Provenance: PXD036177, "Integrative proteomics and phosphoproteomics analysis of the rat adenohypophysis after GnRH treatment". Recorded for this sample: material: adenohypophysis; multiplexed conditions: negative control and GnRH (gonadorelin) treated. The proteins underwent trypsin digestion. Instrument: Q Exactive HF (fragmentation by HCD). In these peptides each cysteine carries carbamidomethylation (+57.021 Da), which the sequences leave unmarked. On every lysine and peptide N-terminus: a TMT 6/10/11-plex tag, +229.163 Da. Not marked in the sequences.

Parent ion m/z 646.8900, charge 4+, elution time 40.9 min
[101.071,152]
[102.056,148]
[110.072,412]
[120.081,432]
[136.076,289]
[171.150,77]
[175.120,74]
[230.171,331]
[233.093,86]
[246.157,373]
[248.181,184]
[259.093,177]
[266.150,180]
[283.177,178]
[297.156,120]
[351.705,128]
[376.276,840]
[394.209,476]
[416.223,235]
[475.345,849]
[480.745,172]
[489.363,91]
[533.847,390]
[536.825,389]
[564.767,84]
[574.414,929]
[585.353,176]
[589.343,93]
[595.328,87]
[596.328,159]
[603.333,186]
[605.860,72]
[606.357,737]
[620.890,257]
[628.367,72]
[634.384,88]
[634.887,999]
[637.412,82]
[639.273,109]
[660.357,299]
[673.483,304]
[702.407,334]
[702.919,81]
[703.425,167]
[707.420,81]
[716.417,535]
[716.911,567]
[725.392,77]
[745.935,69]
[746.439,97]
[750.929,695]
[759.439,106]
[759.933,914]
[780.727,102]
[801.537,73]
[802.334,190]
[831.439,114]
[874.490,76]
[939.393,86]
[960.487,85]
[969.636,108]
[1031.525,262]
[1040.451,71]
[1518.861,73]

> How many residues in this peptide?
The peptide has 18 residues.

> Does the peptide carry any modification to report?
Nope.

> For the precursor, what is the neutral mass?
2583.531 Da, where the mass equals 4 times (m/z − 1.00728).

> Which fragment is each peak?
634.89,b8^2
574.41,y3
759.93,b10^2
475.35,y2
376.28,y1
750.93,b10-18^2
716.42,b9^2
394.21,int(PPAQ)
533.85,y8^2
536.83,b6^2
230.17,intact tag
673.48,y4
136.08,imm Y
266.15,int(PPA)
259.09,int(EE)
585.35,b7^2
101.07,imm Q
102.06,imm E
297.16,int(PAQ)
969.64,y7
1518.86,b10
801.54,y5

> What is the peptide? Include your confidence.
KLEEGGPVYSPPAQVVVK, secure, 99%

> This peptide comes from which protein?
Mitochondrial proton/calcium exchanger protein (Letm1, Q5XIN6), residues 132 to 149.

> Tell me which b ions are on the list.
b6, b7, b8, b9 and b10.

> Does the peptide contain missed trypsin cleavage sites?
Count: 1. Location: after K1.

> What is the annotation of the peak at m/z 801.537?
The peak at m/z 801.537 belongs to y5, i.e. the last 5 residues (QVVVK), charge 1+.